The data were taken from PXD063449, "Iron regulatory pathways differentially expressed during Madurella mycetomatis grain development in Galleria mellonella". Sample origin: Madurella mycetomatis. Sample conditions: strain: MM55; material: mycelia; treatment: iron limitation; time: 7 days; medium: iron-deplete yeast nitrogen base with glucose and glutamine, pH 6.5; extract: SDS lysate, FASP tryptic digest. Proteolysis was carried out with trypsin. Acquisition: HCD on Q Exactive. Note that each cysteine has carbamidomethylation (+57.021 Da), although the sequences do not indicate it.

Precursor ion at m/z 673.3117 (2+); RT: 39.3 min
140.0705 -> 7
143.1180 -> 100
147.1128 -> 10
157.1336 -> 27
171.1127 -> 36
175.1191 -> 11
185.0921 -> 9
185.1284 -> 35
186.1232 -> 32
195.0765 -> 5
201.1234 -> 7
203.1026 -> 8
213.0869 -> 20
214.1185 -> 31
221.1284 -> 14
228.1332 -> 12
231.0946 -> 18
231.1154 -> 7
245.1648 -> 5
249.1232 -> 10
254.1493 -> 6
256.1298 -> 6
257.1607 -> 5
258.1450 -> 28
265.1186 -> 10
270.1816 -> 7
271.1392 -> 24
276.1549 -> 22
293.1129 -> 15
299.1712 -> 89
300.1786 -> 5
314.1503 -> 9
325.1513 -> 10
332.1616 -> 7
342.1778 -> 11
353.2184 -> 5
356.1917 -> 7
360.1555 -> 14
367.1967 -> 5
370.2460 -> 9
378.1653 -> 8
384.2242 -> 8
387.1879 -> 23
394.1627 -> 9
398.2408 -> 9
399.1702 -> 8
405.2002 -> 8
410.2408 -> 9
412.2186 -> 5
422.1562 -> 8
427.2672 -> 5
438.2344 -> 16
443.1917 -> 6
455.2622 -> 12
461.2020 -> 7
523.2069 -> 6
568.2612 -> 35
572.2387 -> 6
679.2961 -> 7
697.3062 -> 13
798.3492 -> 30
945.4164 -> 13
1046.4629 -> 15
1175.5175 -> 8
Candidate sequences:
* GIETFTEYEEK (0.99)
Elemental formula: C60H88N12O23
Calculated mass: 1344.6085 Da
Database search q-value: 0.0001
Precursor neutral mass: 1344.609 Da
Order not shown by the fragments: G1-I2
Assigned peaks: a2+ at 143.1180, y1+ at 147.1128, b2+ at 171.1127, y2-H2O+ at 258.1450, y2+ at 276.1549, internal ETF-H2O at 360.1555, internal ETF at 378.1653, y3-H2O+ at 387.1879, internal TEY at 394.1627, y3+ at 405.2002, internal EYE at 422.1562, internal TEYE at 523.2069, y4+ at 568.2612, y5-H2O+ at 679.2961, y5+ at 697.3062, y6+ at 798.3492, y7+ at 945.4164, y8+ at 1046.4629, y9+ at 1175.5175